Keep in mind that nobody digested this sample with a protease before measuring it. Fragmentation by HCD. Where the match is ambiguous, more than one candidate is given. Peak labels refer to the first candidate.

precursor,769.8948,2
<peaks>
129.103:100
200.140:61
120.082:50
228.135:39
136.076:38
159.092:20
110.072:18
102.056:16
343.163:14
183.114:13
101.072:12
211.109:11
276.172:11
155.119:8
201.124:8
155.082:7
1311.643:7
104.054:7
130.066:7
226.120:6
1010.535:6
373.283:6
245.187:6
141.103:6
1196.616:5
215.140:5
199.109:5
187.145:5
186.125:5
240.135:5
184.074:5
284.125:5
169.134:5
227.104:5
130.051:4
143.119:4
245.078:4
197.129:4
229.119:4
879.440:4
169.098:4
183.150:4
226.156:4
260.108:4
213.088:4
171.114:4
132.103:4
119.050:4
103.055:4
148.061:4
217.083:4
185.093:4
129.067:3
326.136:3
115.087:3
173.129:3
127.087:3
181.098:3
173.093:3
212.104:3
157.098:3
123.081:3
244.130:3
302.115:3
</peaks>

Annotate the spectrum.
132.103 y1 +L, 245.187 y2 +I, 373.283 y3 +K, 1010.535 y9, 1196.616 y10 +W, 1311.643 y11 +D, 228.135 b2 +NL, 343.163 b3 +D, 211.109 b2-NH3, 326.136 b3-NH3, 200.140 a2, 120.082 Imm-F, 159.092 Imm-W

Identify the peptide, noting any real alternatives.
NLDWGDNGFFKIL (confident, 99%)

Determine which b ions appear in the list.
b2 and b3.

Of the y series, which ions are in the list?
y1, y2, y3, y9, y10 and y11.

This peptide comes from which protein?
Cathepsin B (Ctsb, P10605), residues 301 to 313.